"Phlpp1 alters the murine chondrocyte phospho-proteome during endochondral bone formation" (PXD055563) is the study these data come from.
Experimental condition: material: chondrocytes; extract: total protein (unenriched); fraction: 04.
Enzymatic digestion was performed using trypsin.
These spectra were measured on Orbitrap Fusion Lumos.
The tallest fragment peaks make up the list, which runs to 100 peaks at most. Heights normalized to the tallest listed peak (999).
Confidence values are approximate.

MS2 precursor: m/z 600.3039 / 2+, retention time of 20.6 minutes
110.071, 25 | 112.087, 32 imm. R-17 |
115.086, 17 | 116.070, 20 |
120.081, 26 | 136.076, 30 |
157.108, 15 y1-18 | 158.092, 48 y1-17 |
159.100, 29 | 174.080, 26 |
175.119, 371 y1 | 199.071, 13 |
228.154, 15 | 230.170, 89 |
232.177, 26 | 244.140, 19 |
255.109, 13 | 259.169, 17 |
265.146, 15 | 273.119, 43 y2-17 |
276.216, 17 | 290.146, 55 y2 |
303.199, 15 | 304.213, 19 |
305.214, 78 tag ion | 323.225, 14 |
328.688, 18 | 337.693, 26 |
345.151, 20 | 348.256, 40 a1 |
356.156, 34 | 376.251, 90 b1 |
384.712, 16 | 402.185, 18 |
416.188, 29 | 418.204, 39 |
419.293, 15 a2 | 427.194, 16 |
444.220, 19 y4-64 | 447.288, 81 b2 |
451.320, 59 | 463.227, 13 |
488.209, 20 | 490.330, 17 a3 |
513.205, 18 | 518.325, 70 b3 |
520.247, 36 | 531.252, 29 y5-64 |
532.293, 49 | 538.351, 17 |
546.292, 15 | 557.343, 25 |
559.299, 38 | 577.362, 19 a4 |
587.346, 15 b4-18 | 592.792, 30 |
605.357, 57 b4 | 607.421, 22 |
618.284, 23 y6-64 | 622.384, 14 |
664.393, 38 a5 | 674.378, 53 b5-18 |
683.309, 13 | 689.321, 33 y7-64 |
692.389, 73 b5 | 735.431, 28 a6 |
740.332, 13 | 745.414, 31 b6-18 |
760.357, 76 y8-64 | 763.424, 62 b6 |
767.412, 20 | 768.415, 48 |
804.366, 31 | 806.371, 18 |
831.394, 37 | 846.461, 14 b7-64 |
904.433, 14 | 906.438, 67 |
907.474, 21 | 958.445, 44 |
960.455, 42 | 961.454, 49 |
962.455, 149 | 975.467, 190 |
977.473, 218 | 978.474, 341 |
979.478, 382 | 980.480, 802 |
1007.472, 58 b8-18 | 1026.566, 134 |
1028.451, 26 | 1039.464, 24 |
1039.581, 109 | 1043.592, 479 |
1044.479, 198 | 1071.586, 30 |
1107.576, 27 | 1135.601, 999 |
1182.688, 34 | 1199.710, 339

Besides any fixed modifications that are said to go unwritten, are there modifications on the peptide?
Reportable modification: yes; a TMTpro tag on the N-terminus and oxidation on M7.

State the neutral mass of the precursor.
1198.593 Da, found by subtracting 1.00728 from the m/z and multiplying the difference by 2.

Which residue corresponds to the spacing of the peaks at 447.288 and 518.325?
Observed 71.037, residue mass 71.037, matched to alanine (A).

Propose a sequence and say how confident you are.
#1 [+304.2071]-AAASSAM[+15.9949]DR, 0.99

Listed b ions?
b1, b2, b3, b4, b5 and b6.

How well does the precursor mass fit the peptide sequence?
The calculated m/z equals 600.3041; accordingly, the error equals -0.4 ppm.

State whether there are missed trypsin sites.
It has none.